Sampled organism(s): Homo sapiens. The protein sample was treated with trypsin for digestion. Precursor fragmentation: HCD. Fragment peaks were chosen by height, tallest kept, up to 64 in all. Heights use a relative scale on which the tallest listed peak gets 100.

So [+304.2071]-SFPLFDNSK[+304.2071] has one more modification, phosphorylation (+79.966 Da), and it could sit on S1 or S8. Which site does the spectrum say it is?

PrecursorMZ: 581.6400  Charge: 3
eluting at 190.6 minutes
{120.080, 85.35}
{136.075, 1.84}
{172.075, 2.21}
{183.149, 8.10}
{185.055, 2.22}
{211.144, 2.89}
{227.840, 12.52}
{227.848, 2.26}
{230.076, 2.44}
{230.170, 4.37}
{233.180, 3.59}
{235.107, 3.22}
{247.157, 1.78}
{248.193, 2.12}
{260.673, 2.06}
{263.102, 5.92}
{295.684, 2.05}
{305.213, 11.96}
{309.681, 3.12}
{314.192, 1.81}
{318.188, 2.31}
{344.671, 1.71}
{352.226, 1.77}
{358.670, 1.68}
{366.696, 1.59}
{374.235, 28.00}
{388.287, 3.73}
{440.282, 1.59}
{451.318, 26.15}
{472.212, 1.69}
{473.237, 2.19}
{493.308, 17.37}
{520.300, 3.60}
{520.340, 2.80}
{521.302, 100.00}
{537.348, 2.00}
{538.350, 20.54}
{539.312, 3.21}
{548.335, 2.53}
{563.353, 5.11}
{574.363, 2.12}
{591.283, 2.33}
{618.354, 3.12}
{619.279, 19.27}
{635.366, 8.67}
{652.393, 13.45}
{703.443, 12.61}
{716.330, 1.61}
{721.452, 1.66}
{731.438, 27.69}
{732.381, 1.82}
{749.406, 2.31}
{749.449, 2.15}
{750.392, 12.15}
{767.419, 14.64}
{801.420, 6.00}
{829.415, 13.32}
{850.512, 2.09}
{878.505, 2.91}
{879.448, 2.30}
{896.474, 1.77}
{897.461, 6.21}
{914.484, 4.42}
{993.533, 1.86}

The modified residue is S1: [+304.2071]-S[+79.9663]FPLFDNSK[+304.2071]. S1, not S8, is consistent with y2 at 538.350, b2 at 619.279 and y4 at 767.419.

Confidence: very strong
Annotation: 521.302 (b2-H3PO4) | 120.080 (imm F) | 731.438 (b4-H3PO4) | 451.318 (y1) | 538.350 (y2) | 619.279 (b2) | 767.419 (y4) | 652.393 (y3) | 829.415 (b4) | 750.392 (y4-NH3) | 305.213 (whole tag) | 635.366 (y3-NH3) | 183.149 (int PL-CO) | 897.461 (y5-NH3) | 801.420 (a4) | 263.102 (int FD) | 914.484 (y5) | 235.107 (int FD-CO) | 618.354 (b3-H3PO4) | 878.505 (b5-H3PO4) | 211.144 (int PL) | 520.340 (y2-H2O) | 230.076 (int DN) | 591.283 (a2) | 318.188 (y3-NH3(2+)) | 749.406 (y4-H2O) | 473.237 (int PLFD) | 260.673 (y2-H2O(2+)) | 993.533 (b6-H3PO4) | 896.474 (y5-H2O) | 472.212 (b1) | 716.330 (b3)